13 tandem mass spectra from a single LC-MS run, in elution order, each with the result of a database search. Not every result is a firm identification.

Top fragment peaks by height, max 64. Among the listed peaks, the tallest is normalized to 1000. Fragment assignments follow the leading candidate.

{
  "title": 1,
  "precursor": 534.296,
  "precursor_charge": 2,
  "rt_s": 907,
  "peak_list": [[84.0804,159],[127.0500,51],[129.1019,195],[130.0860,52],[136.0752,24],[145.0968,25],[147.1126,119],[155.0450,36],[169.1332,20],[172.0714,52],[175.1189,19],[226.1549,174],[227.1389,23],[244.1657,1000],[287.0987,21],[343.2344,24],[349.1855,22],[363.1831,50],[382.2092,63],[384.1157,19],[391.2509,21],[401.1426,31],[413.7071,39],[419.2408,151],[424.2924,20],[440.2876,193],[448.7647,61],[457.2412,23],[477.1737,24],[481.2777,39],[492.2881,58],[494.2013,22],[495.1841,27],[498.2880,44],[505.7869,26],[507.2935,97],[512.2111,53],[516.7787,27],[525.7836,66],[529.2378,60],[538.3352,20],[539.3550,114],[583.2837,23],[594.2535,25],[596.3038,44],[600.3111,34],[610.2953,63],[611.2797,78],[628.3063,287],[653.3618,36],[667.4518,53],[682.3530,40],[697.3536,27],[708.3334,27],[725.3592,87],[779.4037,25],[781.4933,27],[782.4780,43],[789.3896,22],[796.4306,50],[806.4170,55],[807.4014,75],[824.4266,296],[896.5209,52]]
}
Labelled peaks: 147.1126 y1+; 244.1657 y2+; 343.2344 y3+; 440.2876 y4+; 539.3550 y5+; 667.4518 y6+; 781.4933 y7+; 391.2509 y7++; 896.5209 y8+; 448.7647 y8++; 505.7869 y9++; 172.0714 b2+; 287.0987 b3+; 401.1426 b4+; 529.2378 b5+; 628.3063 b6+; 725.3592 b7+; 363.1831 b7++; 824.4266 b8+; 129.1019 y1-H2O+; 130.0860 y1-NH3+; 226.1549 y2-H2O+; 227.1389 y2-NH3+; 155.0450 b2-NH3+; 384.1157 b4-NH3+; 512.2111 b5-NH3+; 610.2953 b6-H2O+; 611.2797 b6-NH3+; 708.3334 b7-NH3+; 806.4170 b8-H2O+; 807.4014 b8-NH3+; 600.3111 a6+; 796.4306 a8+; 525.7836 prec-NH3++; 424.2924 int(KVPV); 457.2412 int(N[Deamidated]NKV); 84.0804 imm K-NH3
Peptide call: GNN[Deamidated]NKVPVPK [98%]
Modifications: deamidation on N3
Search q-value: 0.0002
From protein: Uncharacterized protein (KIW84_024496, A0A9D5B7S8)
Residues whose order the peaks leave open: none

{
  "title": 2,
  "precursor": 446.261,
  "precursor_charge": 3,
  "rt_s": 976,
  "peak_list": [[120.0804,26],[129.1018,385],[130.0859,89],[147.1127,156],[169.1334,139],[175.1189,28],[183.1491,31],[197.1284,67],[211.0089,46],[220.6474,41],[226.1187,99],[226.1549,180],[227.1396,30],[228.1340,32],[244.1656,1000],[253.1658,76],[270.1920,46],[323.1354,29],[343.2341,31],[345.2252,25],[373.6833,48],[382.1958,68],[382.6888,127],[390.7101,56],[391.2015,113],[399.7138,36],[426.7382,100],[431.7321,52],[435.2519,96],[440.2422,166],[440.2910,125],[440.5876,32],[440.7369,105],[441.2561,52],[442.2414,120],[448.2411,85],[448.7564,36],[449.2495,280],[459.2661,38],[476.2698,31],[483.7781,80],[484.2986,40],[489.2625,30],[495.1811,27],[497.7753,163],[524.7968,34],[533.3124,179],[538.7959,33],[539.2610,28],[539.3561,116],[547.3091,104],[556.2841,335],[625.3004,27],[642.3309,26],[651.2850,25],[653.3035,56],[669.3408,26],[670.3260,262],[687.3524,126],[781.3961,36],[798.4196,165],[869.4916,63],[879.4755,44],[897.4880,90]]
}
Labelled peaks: 147.1127 y1+; 244.1656 y2+; 343.2341 y3+; 440.2910 y4+; 220.6474 y4++; 539.3561 y5+; 270.1920 b2+; 441.2561 b4+; 556.2841 b5+; 670.3260 b6+; 798.4196 b7+; 399.7138 b7++; 897.4880 b8+; 449.2495 b8++; 497.7753 b9++; 547.3091 b10++; 129.1018 y1-H2O+; 130.0859 y1-NH3+; 226.1549 y2-H2O+; 227.1396 y2-NH3+; 253.1658 b2-NH3+; 539.2610 b5-NH3+; 653.3035 b6-NH3+; 781.3961 b7-NH3+; 390.7101 b7-H2O++; 391.2015 b7-NH3++; 879.4755 b8-H2O+; 440.2422 b8-H2O++; 440.7369 b8-NH3++; 489.2625 b9-NH3++; 538.7959 b10-NH3++; 642.3309 a6+; 869.4916 a8+; 440.5876 prec-NH3+++; 169.1334 int(VP-CO); 197.1284 int(VP)
Peptide call: LRGNN[Deamidated]NKVPVPK [65%] or LRGN[Deamidated]NNKVPVPK [30%]
Positional isomers that this scan does not fully resolve.
From protein: Uncharacterized protein (KIW84_024496, A0A9D5B7S8)

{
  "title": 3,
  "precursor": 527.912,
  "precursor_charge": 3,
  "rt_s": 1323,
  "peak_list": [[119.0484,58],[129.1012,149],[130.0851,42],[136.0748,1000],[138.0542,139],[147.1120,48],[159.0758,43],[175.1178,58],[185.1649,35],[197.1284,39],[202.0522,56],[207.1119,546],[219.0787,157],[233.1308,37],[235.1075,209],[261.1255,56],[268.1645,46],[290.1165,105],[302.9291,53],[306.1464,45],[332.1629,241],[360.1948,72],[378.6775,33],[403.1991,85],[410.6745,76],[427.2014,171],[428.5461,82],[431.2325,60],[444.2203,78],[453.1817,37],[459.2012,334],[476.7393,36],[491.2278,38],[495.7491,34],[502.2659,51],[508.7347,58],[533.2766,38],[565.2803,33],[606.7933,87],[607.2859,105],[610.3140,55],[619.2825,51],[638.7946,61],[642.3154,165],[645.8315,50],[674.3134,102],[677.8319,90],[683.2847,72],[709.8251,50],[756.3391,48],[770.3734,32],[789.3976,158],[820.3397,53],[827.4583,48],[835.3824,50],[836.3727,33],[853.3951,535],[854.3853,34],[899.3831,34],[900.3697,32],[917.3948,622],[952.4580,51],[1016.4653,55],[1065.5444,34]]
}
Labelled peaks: 147.1120 y1+; 683.2847 y5+; 820.3397 y6+; 410.6745 y6++; 917.3948 y7+; 459.2012 y7++; 1016.4653 y8+; 508.7347 y8++; 565.2803 y9++; 638.7946 y10++; 674.3134 y11++; 709.8251 y12++; 235.1075 b2+; 306.1464 b3+; 453.1817 b4+; 129.1012 y1-H2O+; 130.0851 y1-NH3+; 261.1255 y2-NH3+; 900.3697 y7-NH3+; 606.7933 y10-CH4SO++; 642.3154 y11-CH4SO++; 677.8319 y12-CH4SO++; 502.2659 b5-CH4SO+; 207.1119 a2+; 197.1284 int(VP); 219.0787 int(AM[Oxidation]); 290.1165 int(AAM[Oxidation]); 332.1629 int(AM[Oxidation]L); 360.1948 int(M[Oxidation]LV); 403.1991 int(AAM[Oxidation]L); 431.2325 int(AM[Oxidation]LV); 136.0748 imm Y
Peptide call: YAAM[Oxidation]LVPHQM[Dioxidation]NMK [65%] or YAAM[Oxidation]LVPHQMNM[Dioxidation]K [20%]
Positional isomers that this scan does not fully resolve.
From protein: Protein CHLORORESPIRATORY REDUCTION 6 (KIW84_071343, A0A9D4ZVR4)

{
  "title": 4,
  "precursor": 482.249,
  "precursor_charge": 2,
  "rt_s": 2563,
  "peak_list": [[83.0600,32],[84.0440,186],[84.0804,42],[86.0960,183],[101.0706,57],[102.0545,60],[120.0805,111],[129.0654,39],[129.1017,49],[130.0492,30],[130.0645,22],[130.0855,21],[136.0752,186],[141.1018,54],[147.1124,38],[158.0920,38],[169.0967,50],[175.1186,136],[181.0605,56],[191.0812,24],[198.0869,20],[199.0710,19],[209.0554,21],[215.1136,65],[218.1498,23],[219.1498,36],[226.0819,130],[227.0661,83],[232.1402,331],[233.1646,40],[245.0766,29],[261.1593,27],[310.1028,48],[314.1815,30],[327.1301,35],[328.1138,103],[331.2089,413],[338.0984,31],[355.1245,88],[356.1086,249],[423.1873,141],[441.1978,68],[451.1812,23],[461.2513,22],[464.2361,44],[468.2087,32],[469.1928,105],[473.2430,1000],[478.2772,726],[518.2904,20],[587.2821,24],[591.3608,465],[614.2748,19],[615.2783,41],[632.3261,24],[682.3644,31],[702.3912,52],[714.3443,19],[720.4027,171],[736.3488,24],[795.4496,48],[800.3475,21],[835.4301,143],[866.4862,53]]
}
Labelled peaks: 175.1186 y1+; 232.1402 y2+; 331.2089 y3+; 478.2772 y4+; 591.3608 y5+; 720.4027 y6+; 835.4301 y7+; 158.0920 y1-NH3+; 215.1136 y2-NH3+; 314.1815 y3-NH3+; 461.2513 y4-NH3+; 702.3912 y6-H2O+; 226.0819 b2-H2O+; 227.0661 b2-NH3+; 355.1245 b3-H2O+; 356.1086 b3-NH3+; 468.2087 b4-H2O+; 469.1928 b4-NH3+; 615.2783 b5-H2O+; 714.3443 b6-H2O+; 101.0706 a1+; 473.2430 prec-H2O++; 233.1646 int(LF-CO); 245.0766 int(N[Deamidated]E); 261.1593 int(LF); 84.0440 imm E-H2O; 86.0960 imm L/I; 102.0545 imm E; 120.0805 imm F
Peptide call: QN[Deamidated]ELFVGR [99%]
Modifications: deamidation on N2
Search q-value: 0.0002
From protein: Photosystem II 22 kDa protein, chloroplastic (KIW84_052636, A0A0N7BU01)
Residues whose order the peaks leave open: none

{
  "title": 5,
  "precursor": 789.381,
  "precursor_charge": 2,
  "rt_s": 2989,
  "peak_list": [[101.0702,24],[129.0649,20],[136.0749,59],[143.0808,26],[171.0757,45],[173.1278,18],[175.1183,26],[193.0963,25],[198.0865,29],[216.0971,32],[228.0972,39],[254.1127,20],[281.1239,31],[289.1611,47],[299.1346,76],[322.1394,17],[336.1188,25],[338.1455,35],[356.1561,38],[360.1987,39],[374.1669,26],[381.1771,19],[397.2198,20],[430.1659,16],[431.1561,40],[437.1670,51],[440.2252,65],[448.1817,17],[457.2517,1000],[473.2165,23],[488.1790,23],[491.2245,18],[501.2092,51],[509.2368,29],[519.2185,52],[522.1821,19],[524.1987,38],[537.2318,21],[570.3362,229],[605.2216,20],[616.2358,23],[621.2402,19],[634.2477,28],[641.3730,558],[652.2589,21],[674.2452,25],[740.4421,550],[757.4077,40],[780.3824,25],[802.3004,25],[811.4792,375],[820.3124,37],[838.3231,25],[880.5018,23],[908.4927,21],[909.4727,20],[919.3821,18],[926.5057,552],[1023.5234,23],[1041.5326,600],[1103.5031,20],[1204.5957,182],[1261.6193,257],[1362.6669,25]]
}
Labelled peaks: 175.1183 y1+; 289.1611 y3+; 360.1987 y4+; 457.2517 y5+; 570.3362 y6+; 641.3730 y7+; 740.4421 y8+; 811.4792 y9+; 926.5057 y10+; 1041.5326 y11+; 1204.5957 y12+; 1261.6193 y13+; 1362.6669 y14+; 129.0649 b2+; 216.0971 b3+; 374.1669 b5+; 537.2318 b6+; 652.2589 b7+; 838.3231 b9+; 440.2252 y5-NH3+; 909.4727 y10-NH3+; 1023.5234 y11-H2O+; 198.0865 b3-H2O+; 299.1346 b4-H2O+; 356.1561 b5-H2O+; 519.2185 b6-H2O+; 634.2477 b7-H2O+; 820.3124 b9-H2O+; 919.3821 b10-H2O+; 1103.5031 b12-H2O+; 101.0702 a2+; 509.2368 a6+; 780.3824 prec-H2O++; 322.1394 int(TGY); 336.1188 int(GYD); 437.1670 int(TGYD); 136.0749 imm Y
Peptide call: GASTGYDN[Deamidated]AVALPAGGR [99%]
Modifications: deamidation on N8
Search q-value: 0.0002
Residues whose order the peaks leave open: G1-A2

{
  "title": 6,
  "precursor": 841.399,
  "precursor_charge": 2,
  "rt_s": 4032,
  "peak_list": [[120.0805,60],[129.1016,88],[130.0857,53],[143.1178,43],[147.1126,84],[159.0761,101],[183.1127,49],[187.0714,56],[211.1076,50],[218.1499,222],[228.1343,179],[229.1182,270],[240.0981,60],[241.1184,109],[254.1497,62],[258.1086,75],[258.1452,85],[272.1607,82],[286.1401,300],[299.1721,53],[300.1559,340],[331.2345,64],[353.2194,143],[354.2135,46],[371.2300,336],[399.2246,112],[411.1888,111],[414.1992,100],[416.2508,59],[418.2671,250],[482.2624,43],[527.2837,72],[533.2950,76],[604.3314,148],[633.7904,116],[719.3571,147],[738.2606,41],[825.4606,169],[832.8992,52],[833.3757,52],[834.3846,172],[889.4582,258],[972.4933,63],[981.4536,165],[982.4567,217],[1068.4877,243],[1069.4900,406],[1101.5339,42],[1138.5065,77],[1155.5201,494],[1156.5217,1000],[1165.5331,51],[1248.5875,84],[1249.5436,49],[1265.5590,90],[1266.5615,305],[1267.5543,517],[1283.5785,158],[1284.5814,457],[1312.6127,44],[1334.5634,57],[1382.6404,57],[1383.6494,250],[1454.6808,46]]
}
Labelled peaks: 147.1126 y1+; 218.1499 y2+; 331.2345 y3+; 418.2671 y4+; 533.2950 y5+; 604.3314 y6+; 719.3571 y7+; 834.3846 y8+; 981.4536 y9+; 1068.4877 y10+; 1155.5201 y11+; 1283.5785 y12+; 1382.6404 y13+; 229.1182 b2+; 300.1559 b3+; 399.2246 b4+; 527.2837 b5+; 129.1016 y1-H2O+; 130.0857 y1-NH3+; 1265.5590 y12-H2O+; 1266.5615 y12-NH3+; 211.1076 b2-H2O+; 272.1607 a3+; 371.2300 a4+; 159.0761 int(N[Deamidated]A-CO); 187.0714 int(N[Deamidated]A); 228.1343 int(VQ); 286.1401 int(N[Deamidated]AV); 299.1721 int(AVQ); 414.1992 int(N[Deamidated]AVQ); 120.0805 imm F
Peptide call: LN[Deamidated]AVQSSFDDADSIAK [90%]
Modifications: deamidation on N2
From protein: NAD(P)-binding domain-containing protein (KIW84_075688, A0A9D4ZZT6)
Residues whose order the peaks leave open: L1-N2

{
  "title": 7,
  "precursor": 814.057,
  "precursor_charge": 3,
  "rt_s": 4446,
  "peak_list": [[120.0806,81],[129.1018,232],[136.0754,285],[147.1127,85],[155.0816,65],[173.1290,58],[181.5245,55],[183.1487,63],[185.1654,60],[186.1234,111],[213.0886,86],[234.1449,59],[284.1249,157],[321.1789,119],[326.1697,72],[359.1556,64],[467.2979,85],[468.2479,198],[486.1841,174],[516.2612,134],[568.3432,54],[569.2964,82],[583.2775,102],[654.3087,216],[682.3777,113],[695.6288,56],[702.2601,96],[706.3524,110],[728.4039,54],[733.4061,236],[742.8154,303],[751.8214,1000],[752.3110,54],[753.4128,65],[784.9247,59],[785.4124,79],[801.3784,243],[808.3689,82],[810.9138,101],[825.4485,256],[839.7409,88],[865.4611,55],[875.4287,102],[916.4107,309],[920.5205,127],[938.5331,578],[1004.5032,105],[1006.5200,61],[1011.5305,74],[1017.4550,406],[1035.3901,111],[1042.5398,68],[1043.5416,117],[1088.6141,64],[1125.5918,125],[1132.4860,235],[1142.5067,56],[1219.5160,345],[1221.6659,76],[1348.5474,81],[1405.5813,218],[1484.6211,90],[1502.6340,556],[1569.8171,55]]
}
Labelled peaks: 147.1127 y1+; 234.1449 y2+; 321.1789 y3+; 468.2479 y4+; 583.2775 y5+; 654.3087 y6+; 801.3784 y7+; 916.4107 y8+; 1017.4550 y9+; 1132.4860 y10+; 1219.5160 y11+; 1348.5474 y12+; 1405.5813 y13+; 1502.6340 y14+; 751.8214 y14++; 808.3689 y15++; 186.1234 b2+; 467.2979 b5+; 568.3432 b6+; 825.4485 b8+; 938.5331 b9+; 1221.6659 b12+; 129.1018 y1-H2O+; 1484.6211 y14-H2O+; 742.8154 y14-H2O++; 120.0806 b3-H2O++; 920.5205 b9-H2O+; 155.0816 int(PG); 284.1249 int(PGE); 359.1556 int(TQQ[Deamidated]); 486.1841 int(PGESD); 569.2964 int(PITQQ[Deamidated]); 682.3777 int(PITQQ[Deamidated]L)
Peptide call: GKAPITQQ[Deamidated]LPGESDTDFADFSSK [55%] or GKAPITQ[Deamidated]QLPGESDTDFADFSSK [45%]
Positional isomers that this scan does not fully resolve.
From protein: Chloroplast stem-loop binding protein of 41 kDa b (KIW84_030679, A0A9D4XT18)

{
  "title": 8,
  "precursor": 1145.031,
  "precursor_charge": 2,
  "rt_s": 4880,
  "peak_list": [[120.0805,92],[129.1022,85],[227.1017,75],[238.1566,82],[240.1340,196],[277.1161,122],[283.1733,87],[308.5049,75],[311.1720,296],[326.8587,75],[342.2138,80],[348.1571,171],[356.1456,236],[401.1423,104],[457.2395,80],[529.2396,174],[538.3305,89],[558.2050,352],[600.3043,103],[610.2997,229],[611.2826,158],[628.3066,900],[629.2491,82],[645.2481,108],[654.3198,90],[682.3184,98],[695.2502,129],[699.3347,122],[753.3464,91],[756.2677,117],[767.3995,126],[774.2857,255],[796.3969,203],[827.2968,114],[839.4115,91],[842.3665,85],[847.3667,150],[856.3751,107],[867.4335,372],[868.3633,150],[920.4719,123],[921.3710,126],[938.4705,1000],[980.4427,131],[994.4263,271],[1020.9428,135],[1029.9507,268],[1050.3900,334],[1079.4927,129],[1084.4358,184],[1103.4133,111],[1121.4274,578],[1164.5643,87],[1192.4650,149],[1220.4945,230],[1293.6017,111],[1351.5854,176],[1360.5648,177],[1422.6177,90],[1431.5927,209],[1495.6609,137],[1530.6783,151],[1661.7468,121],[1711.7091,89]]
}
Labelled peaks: 1351.5854 y12+; 1422.6177 y13+; 1661.7468 y16+; 401.1423 b4+; 529.2396 b5+; 628.3066 b6+; 796.3969 b8+; 867.4335 b9+; 938.4705 b10+; 1164.5643 b12+; 1293.6017 b13+; 1495.6609 b15+; 1711.7091 b17+; 856.3751 b17++; 994.4263 b19++; 1029.9507 b20++; 1079.4927 b21++; 610.2997 b6-H2O+; 611.2826 b6-NH3+; 920.4719 b10-H2O+; 682.3184 b14-NH3++; 847.3667 b17-H2O++; 1020.9428 b20-H2O++; 227.1017 int(PE); 240.1340 int(PAA); 277.1161 int(EF); 311.1720 int(PAAA); 342.2138 int(NKV); 348.1571 int(FEA); 356.1456 int(PEE); 558.2050 int(PEESD); 120.0805 imm F
Peptide call: GN[Deamidated]NNKVPAAAPEESDSEFEAVI [35%] or GNN[Deamidated]NKVPAAAPEESDSEFEAVI [30%] or GNNN[Deamidated]KVPAAAPEESDSEFEAVI [30%]
Positional isomers that this scan does not fully resolve.
From protein: Uncharacterized protein (KIW84_040770, A0A9D5AKI6)

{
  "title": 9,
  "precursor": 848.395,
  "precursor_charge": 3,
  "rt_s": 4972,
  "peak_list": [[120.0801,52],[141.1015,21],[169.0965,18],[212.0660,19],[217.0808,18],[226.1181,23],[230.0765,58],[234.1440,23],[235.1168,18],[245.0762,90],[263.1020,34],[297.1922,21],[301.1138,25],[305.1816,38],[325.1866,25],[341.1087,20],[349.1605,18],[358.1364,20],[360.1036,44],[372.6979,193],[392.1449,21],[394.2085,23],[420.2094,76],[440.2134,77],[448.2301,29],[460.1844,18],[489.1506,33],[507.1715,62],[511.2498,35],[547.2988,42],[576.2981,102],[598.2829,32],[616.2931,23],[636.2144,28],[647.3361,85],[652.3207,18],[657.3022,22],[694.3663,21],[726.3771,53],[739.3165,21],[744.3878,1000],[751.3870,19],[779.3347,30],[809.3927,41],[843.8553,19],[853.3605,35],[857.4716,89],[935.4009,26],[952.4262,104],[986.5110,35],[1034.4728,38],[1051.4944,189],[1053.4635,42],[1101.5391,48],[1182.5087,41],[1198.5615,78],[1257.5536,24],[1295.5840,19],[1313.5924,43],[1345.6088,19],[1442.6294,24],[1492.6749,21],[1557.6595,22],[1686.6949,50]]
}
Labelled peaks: 234.1440 y2+; 305.1816 y3+; 420.2094 y4+; 576.2981 y6+; 647.3361 y7+; 744.3878 y8+; 372.6979 y8++; 857.4716 y9+; 986.5110 y10+; 1101.5391 y11+; 1345.6088 y13+; 1492.6749 y14+; 230.0765 b2+; 301.1138 b3+; 358.1364 b4+; 739.3165 b7+; 853.3605 b8+; 952.4262 b9+; 1051.4944 b10+; 1198.5615 b11+; 1313.5924 b12+; 657.3022 b12++; 1442.6294 b13+; 1557.6595 b14+; 779.3347 b14++; 1686.6949 b15+; 843.8553 b15++; 726.3771 y8-H2O+; 212.0660 b2-H2O+; 341.1087 b4-NH3+; 935.4009 b9-NH3+; 1034.4728 b10-NH3+; 1295.5840 b12-H2O+; 141.1015 int(PA-CO); 169.0965 int(PA); 217.0808 int(DE-CO); 226.1181 int(PAG); 235.1168 int(PH); 245.0762 int(DE); 263.1020 int(FD); 325.1866 int(PAGV); 349.1605 int(PHN); 360.1036 int(DED); 392.1449 int(FDE); 440.2134 int(PAGVD); 448.2301 int(PHNV); 507.1715 int(FDED); 511.2498 int(PAGVDA); 547.2988 int(PHNVV); 694.3663 int(PHNVVF); 120.0801 imm F
Peptide call: NN[Deamidated]AGFPHNVVFDEDEIPAGVDASK [55%] or N[Deamidated]NAGFPHNVVFDEDEIPAGVDASK [45%]
Positional isomers that this scan does not fully resolve.

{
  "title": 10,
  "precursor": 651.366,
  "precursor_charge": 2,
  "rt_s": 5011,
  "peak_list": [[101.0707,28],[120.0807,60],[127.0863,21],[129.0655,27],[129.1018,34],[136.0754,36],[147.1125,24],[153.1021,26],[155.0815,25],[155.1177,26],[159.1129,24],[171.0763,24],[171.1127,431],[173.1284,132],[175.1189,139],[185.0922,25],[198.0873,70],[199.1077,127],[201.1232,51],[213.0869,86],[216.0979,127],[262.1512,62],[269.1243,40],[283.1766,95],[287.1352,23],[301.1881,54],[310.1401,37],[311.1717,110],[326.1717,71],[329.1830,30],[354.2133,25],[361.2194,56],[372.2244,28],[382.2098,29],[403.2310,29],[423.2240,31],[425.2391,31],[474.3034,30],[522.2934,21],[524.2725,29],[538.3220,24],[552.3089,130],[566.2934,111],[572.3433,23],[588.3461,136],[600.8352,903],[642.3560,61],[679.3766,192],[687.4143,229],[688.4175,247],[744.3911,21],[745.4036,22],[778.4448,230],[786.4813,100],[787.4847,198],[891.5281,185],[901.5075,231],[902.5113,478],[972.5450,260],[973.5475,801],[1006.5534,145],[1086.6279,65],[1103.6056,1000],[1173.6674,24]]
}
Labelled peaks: 175.1189 y1+; 262.1512 y2+; 361.2194 y3+; 474.3034 y4+; 588.3461 y5+; 687.4143 y6+; 786.4813 y7+; 901.5075 y8+; 972.5450 y9+; 129.0655 b2+; 216.0979 b3+; 329.1830 b4+; 198.0873 b3-H2O+; 311.1717 b4-H2O+; 382.2098 b5-H2O+; 101.0707 a2+; 301.1881 a4+; 642.3560 prec-NH3++; 688.4175 y6+ 13C; 787.4847 y7+ 13C; 902.5113 y8+ 13C; 973.5475 y9+ 13C
Peptide call: GASIADVVNIVSR selected as M+1 [99%]
Modifications: none
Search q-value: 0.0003
From protein: mTERF protein (KIW84_014242, A0A9D5GYV8)
Residues whose order the peaks leave open: G1-A2

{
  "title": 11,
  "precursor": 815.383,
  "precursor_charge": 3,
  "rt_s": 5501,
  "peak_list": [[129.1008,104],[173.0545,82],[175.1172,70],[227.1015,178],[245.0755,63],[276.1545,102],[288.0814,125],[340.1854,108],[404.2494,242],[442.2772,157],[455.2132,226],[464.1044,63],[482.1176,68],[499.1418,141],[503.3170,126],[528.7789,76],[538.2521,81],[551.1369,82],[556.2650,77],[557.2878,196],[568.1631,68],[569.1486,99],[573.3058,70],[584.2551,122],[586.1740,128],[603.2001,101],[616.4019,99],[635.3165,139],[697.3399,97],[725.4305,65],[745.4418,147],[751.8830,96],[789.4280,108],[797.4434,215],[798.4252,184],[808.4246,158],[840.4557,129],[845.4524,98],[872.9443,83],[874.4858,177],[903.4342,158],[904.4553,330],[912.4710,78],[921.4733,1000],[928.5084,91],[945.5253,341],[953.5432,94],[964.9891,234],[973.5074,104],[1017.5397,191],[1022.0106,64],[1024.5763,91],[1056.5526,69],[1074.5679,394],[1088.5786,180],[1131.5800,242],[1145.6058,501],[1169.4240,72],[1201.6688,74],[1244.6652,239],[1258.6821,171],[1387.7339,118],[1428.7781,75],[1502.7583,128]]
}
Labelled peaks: 276.1545 y2+; 404.2494 y3+; 503.3170 y4+; 616.4019 y5+; 745.4418 y6+; 874.4858 y7+; 945.5253 y8+; 1074.5679 y9+; 1145.6058 y10+; 573.3058 y10++; 1258.6821 y11+; 1387.7339 y12+; 1502.7583 y13+; 751.8830 y13++; 808.4246 y14++; 872.9443 y15++; 921.4733 y16++; 964.9891 y17++; 1022.0106 y18++; 173.0545 b2+; 288.0814 b3+; 603.2001 b6+; 129.1008 y1-H2O+; 1056.5526 y9-H2O+; 528.7789 y9-H2O++; 912.4710 y16-H2O++; 499.1418 b5-NH3+; 586.1740 b6-NH3+; 1169.4240 b11-NH3+; 227.1015 int(PE); 245.0755 int(DE); 340.1854 int(PEL); 455.2132 int(PELD); 584.2551 int(PELDE); 697.3399 int(PELDEL)
Peptide call: N[Deamidated]GDNNSPELDELAEAEELVKEK [95%]
Modifications: deamidation on N1
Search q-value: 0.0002
From protein: GDT1 family protein (KIW84_061298, A0A9D4W3E5)
Residues whose order the peaks leave open: N1-G2, E21-K22

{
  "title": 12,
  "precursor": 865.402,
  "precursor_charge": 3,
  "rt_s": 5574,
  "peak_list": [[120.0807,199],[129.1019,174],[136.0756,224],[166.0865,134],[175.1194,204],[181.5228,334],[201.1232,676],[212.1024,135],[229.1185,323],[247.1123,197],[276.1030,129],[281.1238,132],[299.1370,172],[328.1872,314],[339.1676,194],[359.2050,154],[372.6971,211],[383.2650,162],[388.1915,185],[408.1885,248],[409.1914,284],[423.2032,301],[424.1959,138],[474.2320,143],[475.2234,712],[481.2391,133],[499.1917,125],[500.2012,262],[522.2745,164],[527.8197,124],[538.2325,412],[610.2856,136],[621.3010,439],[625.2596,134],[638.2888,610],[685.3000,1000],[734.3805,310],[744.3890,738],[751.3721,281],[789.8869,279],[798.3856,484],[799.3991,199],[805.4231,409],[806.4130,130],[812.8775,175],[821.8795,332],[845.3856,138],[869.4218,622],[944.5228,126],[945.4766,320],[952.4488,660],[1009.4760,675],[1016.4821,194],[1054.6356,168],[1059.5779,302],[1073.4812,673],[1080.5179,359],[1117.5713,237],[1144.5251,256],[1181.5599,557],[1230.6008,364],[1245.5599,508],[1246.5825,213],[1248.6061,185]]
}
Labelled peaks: 175.1194 y1+; 1073.4812 y9+; 1144.5251 y10+; 1245.5599 y11+; 821.8795 y16++; 229.1185 b2+; 328.1872 b3+; 475.2234 b4+; 638.2888 b5+; 751.3721 b6+; 952.4488 b8+; 812.8775 y16-H2O++; 201.1232 a2+; 212.1024 int(PGG); 281.1238 int(NSP-H2O); 299.1370 int(NSP); 538.2325 int(M[Oxidation]YIN); 120.0807 imm F; 136.0756 imm Y
Peptide call: DIVM[Oxidation]YINSPGGSVTAGM[Dioxidation]AIFDTMR [25%] or DIVM[Oxidation]YINSPGGSVTAGMAIFDTM[Dioxidation]R [15%]
Positional isomers that this scan does not fully resolve.

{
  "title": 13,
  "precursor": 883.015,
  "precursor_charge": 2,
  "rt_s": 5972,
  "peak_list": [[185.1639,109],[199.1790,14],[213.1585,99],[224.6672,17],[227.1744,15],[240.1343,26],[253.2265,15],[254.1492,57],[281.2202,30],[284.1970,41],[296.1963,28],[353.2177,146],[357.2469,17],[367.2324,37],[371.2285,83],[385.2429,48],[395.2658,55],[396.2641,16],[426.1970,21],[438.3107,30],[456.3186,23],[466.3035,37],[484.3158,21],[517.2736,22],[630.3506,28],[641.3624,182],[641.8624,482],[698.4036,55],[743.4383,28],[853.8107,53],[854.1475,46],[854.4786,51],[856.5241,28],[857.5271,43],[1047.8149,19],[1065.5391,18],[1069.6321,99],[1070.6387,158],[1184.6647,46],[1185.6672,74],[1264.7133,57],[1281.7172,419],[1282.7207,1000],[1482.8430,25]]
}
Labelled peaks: 517.2736 y4+; 630.3506 y5+; 743.4383 y6+; 856.5241 y7+; 1069.6321 y10+; 1184.6647 y11+; 1281.7172 y12+; 641.3624 y12++; 213.1585 b2+; 284.1970 b3+; 371.2285 b4+; 484.3158 b5+; 353.2177 b4-H2O+; 466.3035 b5-H2O+; 185.1639 a2+; 456.3186 a5+; 426.1970 int(PN[Deamidated]GGV)
Peptide call: LVASLPN[Deamidated]GGVLLLENVR [40%]

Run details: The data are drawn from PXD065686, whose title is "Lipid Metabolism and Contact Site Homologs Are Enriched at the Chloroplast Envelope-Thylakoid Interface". Origin (species): Lathyrus oleraceus. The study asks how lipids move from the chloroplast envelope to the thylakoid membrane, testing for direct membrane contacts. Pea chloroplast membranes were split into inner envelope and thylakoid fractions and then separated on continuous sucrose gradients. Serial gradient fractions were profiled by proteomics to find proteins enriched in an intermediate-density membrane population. Pea chloroplasts were lysed, and membranes were separated on discontinuous then continuous sucrose gradients. Fractions were TCA-precipitated, gel-loaded and digested in-gel with trypsin. Peptides were run by nano-LC-MS/MS on a CSH C18 column with an Orbitrap Eclipse and searched with Mascot. Proteolysis: trypsin. Data acquired on Orbitrap Eclipse.